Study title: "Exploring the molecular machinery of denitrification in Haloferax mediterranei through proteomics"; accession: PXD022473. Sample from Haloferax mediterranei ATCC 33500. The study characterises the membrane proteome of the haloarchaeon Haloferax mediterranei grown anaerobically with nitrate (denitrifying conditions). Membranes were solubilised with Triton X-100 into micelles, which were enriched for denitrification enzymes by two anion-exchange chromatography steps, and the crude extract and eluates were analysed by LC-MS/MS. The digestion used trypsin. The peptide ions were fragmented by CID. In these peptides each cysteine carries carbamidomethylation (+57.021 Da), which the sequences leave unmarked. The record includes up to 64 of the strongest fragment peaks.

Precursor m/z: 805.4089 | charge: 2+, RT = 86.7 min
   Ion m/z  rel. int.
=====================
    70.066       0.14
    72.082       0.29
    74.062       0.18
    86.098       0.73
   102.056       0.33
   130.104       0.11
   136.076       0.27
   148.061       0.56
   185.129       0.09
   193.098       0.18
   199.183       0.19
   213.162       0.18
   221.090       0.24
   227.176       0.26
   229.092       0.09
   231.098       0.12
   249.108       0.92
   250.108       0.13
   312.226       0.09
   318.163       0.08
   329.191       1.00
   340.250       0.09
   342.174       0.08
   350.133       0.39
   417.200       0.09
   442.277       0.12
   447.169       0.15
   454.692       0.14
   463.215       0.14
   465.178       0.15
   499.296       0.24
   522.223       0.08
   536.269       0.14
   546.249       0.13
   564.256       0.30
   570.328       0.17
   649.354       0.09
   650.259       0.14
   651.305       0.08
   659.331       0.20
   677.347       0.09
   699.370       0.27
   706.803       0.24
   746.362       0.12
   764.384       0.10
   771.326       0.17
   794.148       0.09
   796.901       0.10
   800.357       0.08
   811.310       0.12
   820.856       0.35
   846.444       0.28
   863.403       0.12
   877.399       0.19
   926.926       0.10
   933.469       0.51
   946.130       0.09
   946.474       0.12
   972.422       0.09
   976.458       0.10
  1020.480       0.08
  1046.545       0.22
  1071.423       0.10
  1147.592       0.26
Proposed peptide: GYELTLSFEAGLPGR, 90%
Mods: none; Elemental formula: C73H112N18O23; Error: -7.2 ppm; Backbone bonds with an ion: 11 of 14; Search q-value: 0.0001; Measured neutral mass: 1608.803 Da
Peak labels: 329.191 y3 | 442.277 y4 | 499.296 y5 | 570.328 y6 | 699.370 y7 | 846.444 y8 | 933.469 y9 | 1046.545 y10 | 1147.592 y11 | 221.090 b2 | 350.133 b3 | 463.215 b4 | 564.256 b5 | 677.347 b6 | 764.384 b7 | 546.249 b5-H2O | 659.331 b6-H2O | 746.362 b7-H2O | 193.098 a2 | 536.269 a5 | 649.354 a6 | 796.901 prec-NH3++ | 70.066 imm. P | 86.098 imm. L/I | 136.076 imm. Y